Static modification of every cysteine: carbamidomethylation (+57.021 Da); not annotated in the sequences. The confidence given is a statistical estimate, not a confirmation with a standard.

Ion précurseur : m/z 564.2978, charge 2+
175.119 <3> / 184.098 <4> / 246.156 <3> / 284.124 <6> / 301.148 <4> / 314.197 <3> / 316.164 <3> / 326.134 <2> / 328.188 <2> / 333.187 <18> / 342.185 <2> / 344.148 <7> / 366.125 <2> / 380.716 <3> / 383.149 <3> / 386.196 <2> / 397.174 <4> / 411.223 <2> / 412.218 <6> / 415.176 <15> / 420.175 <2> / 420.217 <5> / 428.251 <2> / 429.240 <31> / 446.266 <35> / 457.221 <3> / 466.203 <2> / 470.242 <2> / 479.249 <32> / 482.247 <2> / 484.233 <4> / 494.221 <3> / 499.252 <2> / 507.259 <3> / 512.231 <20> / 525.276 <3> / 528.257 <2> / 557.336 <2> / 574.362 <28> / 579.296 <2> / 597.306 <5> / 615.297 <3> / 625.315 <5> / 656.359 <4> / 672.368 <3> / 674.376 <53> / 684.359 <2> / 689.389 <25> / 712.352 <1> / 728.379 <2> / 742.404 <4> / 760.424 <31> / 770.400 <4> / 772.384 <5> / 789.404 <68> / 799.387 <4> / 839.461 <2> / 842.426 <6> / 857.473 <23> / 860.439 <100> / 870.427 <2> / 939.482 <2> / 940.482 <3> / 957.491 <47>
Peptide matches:
#1 GIPADK[Succinyl]ISAR | 0.90
Chemical formula: C48H82N14O17
Monoisotopic mass: 1126.5982 Da
Precursor error: -15.2 ppm
Bond coverage: 8 of 9
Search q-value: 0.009
Observed mass: 1126.581 Da
Order not fixed by the main ion series: G1-I2
Fragment annotation:
  175.119 y1
  246.156 y2
  284.124 internal PAD
  333.187 y3
  386.196 y6-18^2+
  415.176 internal ADK[Succinyl]
  429.240 y4-17
  446.266 y4
  470.242 y8-18^2+
  479.249 y8^2+
  512.231 internal PADK[Succinyl]
  625.315 internal PADK[Succinyl]I
  674.376 y5
  789.404 y6
  842.426 y7-18
  860.439 y7
  939.482 y8-18
  957.491 y8

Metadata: The twelve runs share the code Eco41 and fall into three coded groups (A, C, D), four runs each. The digestion used trypsin.